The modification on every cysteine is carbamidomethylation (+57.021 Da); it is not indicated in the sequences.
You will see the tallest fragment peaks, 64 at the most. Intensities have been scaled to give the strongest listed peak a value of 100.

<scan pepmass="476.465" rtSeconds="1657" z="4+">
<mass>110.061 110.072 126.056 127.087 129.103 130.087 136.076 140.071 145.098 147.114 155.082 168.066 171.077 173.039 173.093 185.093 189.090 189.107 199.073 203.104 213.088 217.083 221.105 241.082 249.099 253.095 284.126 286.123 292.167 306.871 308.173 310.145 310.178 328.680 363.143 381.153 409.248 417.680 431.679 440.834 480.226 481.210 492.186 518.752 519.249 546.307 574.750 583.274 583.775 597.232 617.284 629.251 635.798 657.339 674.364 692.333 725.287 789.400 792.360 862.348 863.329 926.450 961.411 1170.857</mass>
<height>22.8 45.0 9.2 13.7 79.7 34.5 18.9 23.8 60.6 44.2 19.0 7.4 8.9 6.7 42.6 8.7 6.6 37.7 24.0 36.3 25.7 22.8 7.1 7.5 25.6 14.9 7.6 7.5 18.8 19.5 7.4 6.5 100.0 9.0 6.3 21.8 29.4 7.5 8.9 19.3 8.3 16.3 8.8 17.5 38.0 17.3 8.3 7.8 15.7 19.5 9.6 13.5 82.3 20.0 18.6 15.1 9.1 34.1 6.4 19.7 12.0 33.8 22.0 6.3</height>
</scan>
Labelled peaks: 110.072 [imm H]; 129.103 [y1-H2O]; 130.087 [y1-NH3]; 136.076 [imm Y]; 147.114 [y1]; 189.090 [int ES-CO]; 199.073 [int ES-H2O]; 217.083 [int ES]; 253.095 [int HD]; 292.167 [y2-H2O]; 310.178 [y2]; 381.153 [int QHD]; 409.248 [y3]; 480.226 [int DQHV]; 518.752 [y8-H2O(2+)]; 519.249 [y8-NH3(2+)]; 546.307 [y4]; 583.274 [y9-H2O(2+)]; 583.775 [y9-NH3(2+)]; 635.798 [y10(2+)]; 657.339 [y5-NH3]; 674.364 [y5]; 692.333 [y11(2+)]; 789.400 [y6]; 926.450 [y7]
Best hit: [+42.0106]-TESCLSEQHDQHVYK 99%
Mods: acetylation on the N-terminus
Calculated mass: 1901.8214 Da
Cleavages seen: 9 of 14
Protein match: Small RNA 2'-O-methyltransferase (HENMT1, Q5T8I9)
Species: Homo sapiens
Stretches of unproven order: T1-C4, S6-Q8

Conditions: Sample from Homo sapiens. Peptides were fragmented with HCD.